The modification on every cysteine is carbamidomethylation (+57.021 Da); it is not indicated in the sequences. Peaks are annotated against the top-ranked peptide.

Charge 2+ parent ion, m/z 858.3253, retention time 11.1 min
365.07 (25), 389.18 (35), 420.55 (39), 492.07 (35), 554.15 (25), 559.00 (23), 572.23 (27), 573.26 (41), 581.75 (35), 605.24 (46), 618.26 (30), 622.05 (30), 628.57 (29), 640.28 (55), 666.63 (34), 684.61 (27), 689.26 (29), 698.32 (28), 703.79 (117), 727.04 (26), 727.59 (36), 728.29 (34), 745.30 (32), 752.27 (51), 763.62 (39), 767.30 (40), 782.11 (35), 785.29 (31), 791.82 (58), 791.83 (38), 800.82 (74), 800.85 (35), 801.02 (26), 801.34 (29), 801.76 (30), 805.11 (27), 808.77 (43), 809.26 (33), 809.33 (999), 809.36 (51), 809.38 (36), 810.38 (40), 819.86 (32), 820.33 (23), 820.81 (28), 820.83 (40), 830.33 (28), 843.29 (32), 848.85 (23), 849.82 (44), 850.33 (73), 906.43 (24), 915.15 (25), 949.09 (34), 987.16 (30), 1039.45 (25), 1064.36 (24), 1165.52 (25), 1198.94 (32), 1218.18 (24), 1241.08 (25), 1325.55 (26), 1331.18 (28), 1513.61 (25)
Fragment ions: y9²⁺ at 581.75, y11²⁺ +ED at 703.79, b5 at 554.15, y12-H3PO4²⁺ at 745.30, y12-H2O²⁺ at 785.29, b8-H3PO4 at 843.29, p-H3PO4²⁺ at 809.33, p-NH3²⁺ at 849.82, p-NH3²⁺ isotope at 850.33
Best hit: AGT(+79.97)EDEEEEEEGRR, probability 0.90
PTMs: phosphorylation on T3
Theoretical neutral mass: 1714.6319 Da
Error: +2.4 ppm
Intensity explained: 43%
Bonds covered: 2 of 13
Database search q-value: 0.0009
Protein: Proteasome assembly chaperone 1 (PSMG1, O95456)
Location: 16-29
Species: Homo sapiens
Precursor neutral mass: 1714.636 Da
Order taken from the database: A1-T3, E4-D5, E6-R14

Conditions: The sample is from Homo sapiens. HEK293T cells expressing GFP-fused SRC kinase domain variants were compared with GFP-only control cells. Phosphopeptides were enriched and analysed by phosphoproteomics to study the effects of the variants. Sample details: strain: HEK293T; material: cell lysate; extract: TiO2 phosphopeptide enrichment. Proteolysis was carried out with trypsin.